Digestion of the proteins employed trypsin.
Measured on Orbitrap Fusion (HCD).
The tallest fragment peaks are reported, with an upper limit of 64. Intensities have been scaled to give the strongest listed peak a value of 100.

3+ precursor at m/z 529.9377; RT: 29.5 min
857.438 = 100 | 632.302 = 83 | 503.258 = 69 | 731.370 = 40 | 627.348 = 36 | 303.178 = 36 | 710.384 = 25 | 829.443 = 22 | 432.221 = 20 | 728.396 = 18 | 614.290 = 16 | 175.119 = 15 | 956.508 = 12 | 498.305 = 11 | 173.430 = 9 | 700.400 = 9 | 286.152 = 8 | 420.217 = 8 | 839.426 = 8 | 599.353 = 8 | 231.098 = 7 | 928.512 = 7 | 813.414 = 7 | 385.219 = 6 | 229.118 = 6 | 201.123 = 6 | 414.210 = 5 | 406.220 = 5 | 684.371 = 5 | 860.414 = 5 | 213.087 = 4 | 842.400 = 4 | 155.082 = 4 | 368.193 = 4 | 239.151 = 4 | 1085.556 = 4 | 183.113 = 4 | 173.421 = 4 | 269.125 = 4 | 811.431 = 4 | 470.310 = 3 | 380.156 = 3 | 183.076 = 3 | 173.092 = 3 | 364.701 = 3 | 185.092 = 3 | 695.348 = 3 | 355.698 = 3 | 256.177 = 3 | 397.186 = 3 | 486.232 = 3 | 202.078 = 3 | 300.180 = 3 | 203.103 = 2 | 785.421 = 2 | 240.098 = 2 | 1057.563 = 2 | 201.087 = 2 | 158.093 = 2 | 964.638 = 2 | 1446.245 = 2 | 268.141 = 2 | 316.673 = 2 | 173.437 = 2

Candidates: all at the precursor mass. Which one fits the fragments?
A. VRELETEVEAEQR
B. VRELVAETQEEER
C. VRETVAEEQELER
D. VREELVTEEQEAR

A (VRELETEVEAEQR).

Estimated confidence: 99%
Explained peaks: y1-NH3 158.09, internal-EA-CO 173.09, y1 175.12, internal-EA-H2O 183.08, internal-EA 201.09, internal-EV-CO 201.12, internal-ET-CO 203.10, internal-ET-H2O 213.09, internal-EV 229.12, internal-ET 231.10, b2-NH3 239.15, b2 256.18, y2-NH3 286.15, y2 303.18, b6-H2O++ 355.70, b6++ 364.70, b3-NH3 368.19, b3 385.22, y3-H2O 414.21, b7-H2O++ 420.22, y3 432.22, a4 470.31, y4-NH3 486.23, b4 498.31, y4 503.26, a5 599.35, y5-H2O 614.29, b5 627.35, y5 632.30, a6 700.40, b6-H2O 710.38, b6 728.40, y6 731.37, a7 829.44, b7-H2O 839.43, y7-H2O 842.40, b7 857.44, y7 860.41, a8 928.51, b8 956.51, b9 1085.56